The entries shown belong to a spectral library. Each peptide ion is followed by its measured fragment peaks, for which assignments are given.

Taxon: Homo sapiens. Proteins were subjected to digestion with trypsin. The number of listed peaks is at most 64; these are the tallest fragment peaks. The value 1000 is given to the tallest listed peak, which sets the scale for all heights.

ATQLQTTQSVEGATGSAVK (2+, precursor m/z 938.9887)
```text
Ion at 229.173, int. 100
Ion at 255.141, int. 105
Ion at 283.135, int. 274 = b3-H2O
Ion at 301.147, int. 390 = b3
Ion at 317.220, int. 147 = y3
Ion at 370.209, int. 154 = int. QLQ
Ion at 396.217, int. 154 = b4-H2O
Ion at 398.204, int. 103
Ion at 414.231, int. 369 = b4
Ion at 431.259, int. 311
Ion at 461.270, int. 661 = y5
Ion at 462.280, int. 132
Ion at 502.908, int. 127
Ion at 514.968, int. 102
Ion at 525.252, int. 97
Ion at 530.256, int. 101
Ion at 542.294, int. 914 = b5
Ion at 554.296, int. 119
Ion at 555.275, int. 124
Ion at 562.316, int. 267 = y6
Ion at 563.309, int. 148
Ion at 625.325, int. 417 = b6-H2O
Ion at 626.314, int. 148 = b6-NH3
Ion at 633.359, int. 108 = y7
Ion at 639.324, int. 161
Ion at 643.345, int. 331 = b6
Ion at 660.324, int. 103
Ion at 683.341, int. 97
Ion at 690.374, int. 458 = y8
Ion at 691.384, int. 462
Ion at 708.364, int. 114
Ion at 720.845, int. 122
Ion at 726.370, int. 112 = b7-H2O
Ion at 732.363, int. 117 = y15^2
Ion at 807.908, int. 125
Ion at 819.413, int. 496 = y9
Ion at 819.449, int. 122
Ion at 854.443, int. 197 = b8-H2O
Ion at 856.437, int. 123
Ion at 872.448, int. 152 = b8
Ion at 910.397, int. 99
Ion at 918.492, int. 256 = y10
Ion at 921.975, int. 141
Ion at 929.975, int. 498 = prec-H2O^2
Ion at 931.025, int. 107
Ion at 933.742, int. 127
Ion at 940.967, int. 112
Ion at 959.482, int. 101 = b9
Ion at 1005.521, int. 836 = y11
Ion at 1007.547, int. 99
Ion at 1022.517, int. 107
Ion at 1040.543, int. 219 = b10-H2O
Ion at 1116.551, int. 110 = y12-NH3
Ion at 1117.558, int. 114 = y12-NH3 13C
Ion at 1133.584, int. 511 = y12
Ion at 1187.598, int. 174 = b11
Ion at 1234.632, int. 673 = y13
Ion at 1234.673, int. 97
Ion at 1299.646, int. 127
Ion at 1317.656, int. 112 = y14-H2O
Ion at 1335.683, int. 1000 = y14
Ion at 1335.771, int. 110
Ion at 1463.744, int. 225 = y15
Ion at 1561.803, int. 115
```
How sure: high

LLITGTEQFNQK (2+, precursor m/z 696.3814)
```text
Ion at 227.175, int. 99 = b2
Ion at 254.147, int. 140 = int. ITG-H2O
Ion at 269.114, int. 59
Ion at 272.160, int. 83 = int. ITG
Ion at 275.169, int. 118 = y2
Ion at 301.185, int. 127
Ion at 330.184, int. 67
Ion at 334.157, int. 58
Ion at 340.240, int. 54
Ion at 340.258, int. 97 = b3
Ion at 357.160, int. 57
Ion at 357.766, int. 70
Ion at 380.151, int. 56
Ion at 388.220, int. 61
Ion at 389.211, int. 74 = y3
Ion at 396.597, int. 56
Ion at 398.176, int. 57
Ion at 398.239, int. 54
Ion at 425.181, int. 69
Ion at 431.223, int. 68
Ion at 441.302, int. 121 = b4
Ion at 449.226, int. 57
Ion at 476.217, int. 126
Ion at 485.264, int. 104
Ion at 502.229, int. 56
Ion at 517.345, int. 68
Ion at 518.740, int. 56
Ion at 520.257, int. 61
Ion at 526.754, int. 140 = y9^2
Ion at 536.278, int. 69 = y4
Ion at 548.259, int. 59
Ion at 553.253, int. 83
Ion at 574.291, int. 219 = y10-H2O^2
Ion at 583.287, int. 90 = y10^2
Ion at 590.318, int. 54
Ion at 602.291, int. 107
Ion at 610.793, int. 56
Ion at 643.815, int. 72
Ion at 645.255, int. 67
Ion at 648.315, int. 88
Ion at 660.354, int. 78
Ion at 664.301, int. 80
Ion at 706.962, int. 74
Ion at 715.374, int. 64
Ion at 716.370, int. 104
Ion at 793.377, int. 180 = y6
Ion at 795.370, int. 124
Ion at 803.422, int. 55
Ion at 808.397, int. 54
Ion at 862.445, int. 81
Ion at 863.445, int. 89
Ion at 894.427, int. 146 = y7
Ion at 912.470, int. 80
Ion at 942.467, int. 62
Ion at 951.451, int. 441 = y8
Ion at 969.493, int. 114
Ion at 1004.542, int. 63
Ion at 1005.490, int. 74
Ion at 1025.498, int. 94
Ion at 1034.481, int. 100 = y9-H2O
Ion at 1035.467, int. 66 = y9-NH3
Ion at 1052.504, int. 1000 = y9
Ion at 1052.560, int. 65
Ion at 1165.585, int. 353 = y10
```
How sure: high

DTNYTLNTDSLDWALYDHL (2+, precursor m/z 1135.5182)
```text
Ion at 303.189, int. 185
Ion at 331.125, int. 637 = b3
Ion at 356.174, int. 169
Ion at 361.148, int. 186
Ion at 380.339, int. 211
Ion at 443.219, int. 265
Ion at 466.183, int. 162
Ion at 466.193, int. 183 = a4
Ion at 494.182, int. 250 = b4
Ion at 525.263, int. 157
Ion at 547.248, int. 794 = y4
Ion at 549.250, int. 190
Ion at 573.267, int. 199
Ion at 573.305, int. 215
Ion at 577.225, int. 380 = b5-H2O
Ion at 578.212, int. 163 = b5-NH3
Ion at 590.294, int. 1000
Ion at 595.233, int. 383 = b5
Ion at 627.271, int. 218
Ion at 660.332, int. 593 = y5
Ion at 673.292, int. 173
Ion at 682.311, int. 162
Ion at 687.344, int. 458
Ion at 690.304, int. 275 = b6-H2O
Ion at 690.325, int. 208
Ion at 691.307, int. 597 = b6-NH3
Ion at 708.318, int. 284 = b6
Ion at 719.332, int. 164
Ion at 731.365, int. 638 = y6
Ion at 772.438, int. 175
Ion at 889.449, int. 179
Ion at 889.512, int. 329
Ion at 923.420, int. 154 = b8
Ion at 930.486, int. 154
Ion at 940.502, int. 153
Ion at 972.188, int. 188
Ion at 1012.364, int. 172
Ion at 1020.427, int. 164 = b9-H2O
Ion at 1028.478, int. 153
Ion at 1032.485, int. 265 = y8
Ion at 1046.509, int. 189
Ion at 1053.460, int. 201
Ion at 1059.541, int. 176
Ion at 1076.568, int. 205
Ion at 1084.553, int. 164
Ion at 1101.967, int. 164
Ion at 1121.902, int. 241
Ion at 1123.969, int. 169
Ion at 1126.506, int. 244 = prec-H2O^2
Ion at 1127.007, int. 406 = prec-NH3^2
Ion at 1130.515, int. 155
Ion at 1132.186, int. 167
Ion at 1167.233, int. 157
Ion at 1171.602, int. 207
Ion at 1190.652, int. 462
Ion at 1232.587, int. 395 = y10
Ion at 1353.589, int. 222 = b12
Ion at 1363.627, int. 195
Ion at 1449.672, int. 158
Ion at 1473.766, int. 710
Ion at 1473.806, int. 236
Ion at 1474.790, int. 161
Ion at 1675.763, int. 188 = y14
Ion at 1683.919, int. 159
```
How sure: high